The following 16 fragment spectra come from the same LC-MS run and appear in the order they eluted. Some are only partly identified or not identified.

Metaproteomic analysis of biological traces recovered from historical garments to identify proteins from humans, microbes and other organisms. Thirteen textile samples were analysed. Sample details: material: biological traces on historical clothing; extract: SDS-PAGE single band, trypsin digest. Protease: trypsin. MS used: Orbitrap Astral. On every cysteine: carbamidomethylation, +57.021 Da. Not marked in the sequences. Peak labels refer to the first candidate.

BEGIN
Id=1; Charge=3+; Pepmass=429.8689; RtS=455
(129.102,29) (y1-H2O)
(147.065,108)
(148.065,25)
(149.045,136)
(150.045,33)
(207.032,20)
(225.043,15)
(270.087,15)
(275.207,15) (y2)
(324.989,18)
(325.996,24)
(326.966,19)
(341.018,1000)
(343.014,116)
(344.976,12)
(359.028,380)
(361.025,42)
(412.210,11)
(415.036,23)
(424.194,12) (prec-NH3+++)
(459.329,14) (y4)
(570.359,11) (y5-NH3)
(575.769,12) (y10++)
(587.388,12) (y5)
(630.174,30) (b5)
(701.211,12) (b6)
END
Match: HCDCGAQAIKK - 90%

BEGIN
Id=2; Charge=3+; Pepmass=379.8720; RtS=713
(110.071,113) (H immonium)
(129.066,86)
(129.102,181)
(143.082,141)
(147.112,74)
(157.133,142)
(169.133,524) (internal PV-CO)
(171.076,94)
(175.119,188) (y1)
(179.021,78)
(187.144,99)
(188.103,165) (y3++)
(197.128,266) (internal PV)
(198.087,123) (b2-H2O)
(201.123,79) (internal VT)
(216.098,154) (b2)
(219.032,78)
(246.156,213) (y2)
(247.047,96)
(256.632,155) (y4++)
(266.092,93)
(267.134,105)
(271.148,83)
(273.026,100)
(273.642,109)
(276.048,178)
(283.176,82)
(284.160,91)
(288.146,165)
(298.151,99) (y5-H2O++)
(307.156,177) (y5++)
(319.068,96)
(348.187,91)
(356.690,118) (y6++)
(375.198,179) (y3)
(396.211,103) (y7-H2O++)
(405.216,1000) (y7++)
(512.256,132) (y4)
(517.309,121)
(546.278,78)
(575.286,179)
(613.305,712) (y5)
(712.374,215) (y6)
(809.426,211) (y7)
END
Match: NTIPVTHEAR - 99%

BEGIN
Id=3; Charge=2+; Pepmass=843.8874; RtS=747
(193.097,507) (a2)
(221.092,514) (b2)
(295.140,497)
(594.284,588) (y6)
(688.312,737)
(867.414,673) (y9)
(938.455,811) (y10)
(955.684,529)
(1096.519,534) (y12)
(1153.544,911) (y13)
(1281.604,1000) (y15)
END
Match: GYGQGAGSAASSVSSASSR - 90%

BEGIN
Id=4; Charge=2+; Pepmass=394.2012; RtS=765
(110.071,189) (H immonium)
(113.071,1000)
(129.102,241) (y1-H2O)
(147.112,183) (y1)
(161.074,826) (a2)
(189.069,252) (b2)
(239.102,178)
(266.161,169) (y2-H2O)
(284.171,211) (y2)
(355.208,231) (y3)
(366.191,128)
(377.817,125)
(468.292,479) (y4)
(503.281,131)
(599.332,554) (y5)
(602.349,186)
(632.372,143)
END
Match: GMMLAHK - 99%

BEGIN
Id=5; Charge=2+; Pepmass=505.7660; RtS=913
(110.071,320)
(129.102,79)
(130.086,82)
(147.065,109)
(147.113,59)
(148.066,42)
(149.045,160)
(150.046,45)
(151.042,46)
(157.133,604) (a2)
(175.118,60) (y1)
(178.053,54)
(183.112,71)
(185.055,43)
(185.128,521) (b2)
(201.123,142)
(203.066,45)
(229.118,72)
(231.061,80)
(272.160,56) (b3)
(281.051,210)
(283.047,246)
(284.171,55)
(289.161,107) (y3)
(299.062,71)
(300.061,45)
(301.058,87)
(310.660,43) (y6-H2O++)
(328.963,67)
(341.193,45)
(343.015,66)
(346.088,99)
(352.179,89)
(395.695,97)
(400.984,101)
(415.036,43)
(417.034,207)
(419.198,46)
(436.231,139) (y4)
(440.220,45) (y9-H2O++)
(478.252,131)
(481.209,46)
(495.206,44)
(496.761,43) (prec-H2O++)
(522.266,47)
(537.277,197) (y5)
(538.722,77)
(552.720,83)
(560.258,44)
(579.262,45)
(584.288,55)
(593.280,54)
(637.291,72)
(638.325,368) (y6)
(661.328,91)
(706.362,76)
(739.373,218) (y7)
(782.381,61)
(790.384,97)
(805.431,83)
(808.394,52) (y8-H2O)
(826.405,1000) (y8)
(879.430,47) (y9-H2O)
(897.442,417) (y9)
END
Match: IASTTTFGGR - 99%
Further peaks fit a co-eluting peptide: LDDDLEHQGGHVLDHGHK [z=4] - y1 147.113, b2 229.118, y2 284.171, y3 341.193, y4 478.252, y5 593.280, y6 706.362, y7 805.431

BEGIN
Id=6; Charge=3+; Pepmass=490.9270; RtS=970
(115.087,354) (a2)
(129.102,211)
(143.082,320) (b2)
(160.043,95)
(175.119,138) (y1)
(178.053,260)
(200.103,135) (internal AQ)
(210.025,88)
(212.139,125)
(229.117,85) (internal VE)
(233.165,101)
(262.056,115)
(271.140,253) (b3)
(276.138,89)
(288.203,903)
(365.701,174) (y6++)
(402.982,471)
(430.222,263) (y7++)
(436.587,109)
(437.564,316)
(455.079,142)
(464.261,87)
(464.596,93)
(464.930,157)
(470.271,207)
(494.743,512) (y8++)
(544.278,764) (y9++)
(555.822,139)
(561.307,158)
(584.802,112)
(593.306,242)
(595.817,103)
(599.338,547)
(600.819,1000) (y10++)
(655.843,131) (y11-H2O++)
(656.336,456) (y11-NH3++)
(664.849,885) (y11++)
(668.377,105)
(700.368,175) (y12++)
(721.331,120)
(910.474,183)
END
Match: AAQLVEEAREQAR - 99%

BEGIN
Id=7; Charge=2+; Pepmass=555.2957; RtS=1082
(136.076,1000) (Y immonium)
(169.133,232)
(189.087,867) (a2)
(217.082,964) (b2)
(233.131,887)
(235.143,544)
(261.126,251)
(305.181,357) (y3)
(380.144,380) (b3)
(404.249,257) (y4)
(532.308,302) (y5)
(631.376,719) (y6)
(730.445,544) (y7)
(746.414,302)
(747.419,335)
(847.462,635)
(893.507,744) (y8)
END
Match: SEYVVQVTGK - 99%

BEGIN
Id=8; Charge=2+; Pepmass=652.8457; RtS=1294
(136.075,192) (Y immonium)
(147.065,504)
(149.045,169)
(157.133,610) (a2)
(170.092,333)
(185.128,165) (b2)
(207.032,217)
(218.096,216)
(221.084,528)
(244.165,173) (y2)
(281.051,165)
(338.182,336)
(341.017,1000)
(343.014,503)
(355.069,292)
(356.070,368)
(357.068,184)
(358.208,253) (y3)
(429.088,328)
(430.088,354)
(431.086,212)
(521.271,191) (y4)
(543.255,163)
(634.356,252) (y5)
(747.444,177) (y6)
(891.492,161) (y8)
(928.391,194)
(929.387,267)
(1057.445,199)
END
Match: ALNDGSIIYNPK - 99%

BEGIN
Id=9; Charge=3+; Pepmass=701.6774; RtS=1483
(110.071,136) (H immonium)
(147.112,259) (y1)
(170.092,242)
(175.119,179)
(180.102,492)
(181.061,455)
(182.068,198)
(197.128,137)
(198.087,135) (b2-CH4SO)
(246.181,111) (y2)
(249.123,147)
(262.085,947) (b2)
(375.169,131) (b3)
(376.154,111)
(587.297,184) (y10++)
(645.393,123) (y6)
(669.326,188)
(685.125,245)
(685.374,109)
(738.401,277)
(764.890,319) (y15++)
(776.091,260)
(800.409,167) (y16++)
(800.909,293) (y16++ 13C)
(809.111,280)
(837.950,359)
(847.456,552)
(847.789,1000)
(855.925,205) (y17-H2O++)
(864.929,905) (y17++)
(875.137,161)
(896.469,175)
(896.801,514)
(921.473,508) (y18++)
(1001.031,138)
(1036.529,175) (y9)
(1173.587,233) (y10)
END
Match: NM(ox)IEAGAAGVHFEDQLASVK - 90%

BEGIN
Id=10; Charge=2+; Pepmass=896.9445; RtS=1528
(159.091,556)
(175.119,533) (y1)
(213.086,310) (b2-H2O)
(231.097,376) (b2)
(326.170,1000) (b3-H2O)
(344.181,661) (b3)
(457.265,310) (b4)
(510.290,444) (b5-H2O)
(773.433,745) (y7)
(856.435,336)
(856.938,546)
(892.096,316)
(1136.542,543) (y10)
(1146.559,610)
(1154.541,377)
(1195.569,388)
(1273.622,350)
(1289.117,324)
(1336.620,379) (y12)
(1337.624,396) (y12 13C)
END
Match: ETIIAESEM(ox)PALM(ox)GLR - 90%

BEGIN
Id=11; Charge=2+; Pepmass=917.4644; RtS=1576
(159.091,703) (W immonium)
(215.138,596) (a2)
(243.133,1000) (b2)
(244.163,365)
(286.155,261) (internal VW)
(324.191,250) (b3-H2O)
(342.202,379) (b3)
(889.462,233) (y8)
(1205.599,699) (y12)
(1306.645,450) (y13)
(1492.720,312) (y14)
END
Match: EIVWTSGATESDNLAIK - 45%; else EIVWTSGATESDNLALK - 45%

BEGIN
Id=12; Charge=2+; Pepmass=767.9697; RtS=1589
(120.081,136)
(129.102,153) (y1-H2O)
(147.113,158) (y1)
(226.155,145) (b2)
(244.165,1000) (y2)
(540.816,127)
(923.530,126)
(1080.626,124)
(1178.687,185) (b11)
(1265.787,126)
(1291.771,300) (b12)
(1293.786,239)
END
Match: KPLPSASLDLRLPK - 90%; else TVRPLNIEVGVLPK - 10%

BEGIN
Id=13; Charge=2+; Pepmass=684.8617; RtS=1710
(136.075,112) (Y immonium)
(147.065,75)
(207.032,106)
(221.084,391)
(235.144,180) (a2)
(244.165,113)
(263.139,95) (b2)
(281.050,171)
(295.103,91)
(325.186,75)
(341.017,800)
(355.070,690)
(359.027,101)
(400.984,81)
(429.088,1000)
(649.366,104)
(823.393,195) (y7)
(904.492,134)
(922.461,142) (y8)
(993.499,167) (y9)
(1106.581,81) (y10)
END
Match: YVLAVSAVDFER - 90%

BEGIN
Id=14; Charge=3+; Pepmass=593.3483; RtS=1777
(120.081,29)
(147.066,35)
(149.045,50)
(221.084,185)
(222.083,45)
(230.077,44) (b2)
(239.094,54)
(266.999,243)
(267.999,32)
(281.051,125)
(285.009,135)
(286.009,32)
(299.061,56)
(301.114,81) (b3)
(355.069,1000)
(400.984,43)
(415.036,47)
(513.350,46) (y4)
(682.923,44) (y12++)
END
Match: NDAILNAALQQIPLKR - 90%

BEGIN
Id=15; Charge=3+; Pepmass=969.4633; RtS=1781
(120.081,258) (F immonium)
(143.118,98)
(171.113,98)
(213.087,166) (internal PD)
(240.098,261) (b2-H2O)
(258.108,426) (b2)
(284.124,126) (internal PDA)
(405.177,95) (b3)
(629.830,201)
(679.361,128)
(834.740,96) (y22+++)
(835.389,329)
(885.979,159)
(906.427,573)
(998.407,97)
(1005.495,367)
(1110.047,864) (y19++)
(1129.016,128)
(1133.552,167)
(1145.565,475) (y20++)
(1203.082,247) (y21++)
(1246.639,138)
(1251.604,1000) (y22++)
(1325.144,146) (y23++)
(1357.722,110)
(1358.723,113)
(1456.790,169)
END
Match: EQFPDAPYIARPGNINAWDNEDFVK - 60%

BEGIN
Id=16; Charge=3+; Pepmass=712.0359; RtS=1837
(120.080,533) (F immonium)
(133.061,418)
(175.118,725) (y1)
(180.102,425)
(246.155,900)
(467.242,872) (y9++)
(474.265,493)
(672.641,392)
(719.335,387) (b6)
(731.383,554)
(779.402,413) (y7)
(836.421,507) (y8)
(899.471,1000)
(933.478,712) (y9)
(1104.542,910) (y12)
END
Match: SQQFDLVVIGGGPGGYEAAIR - 90%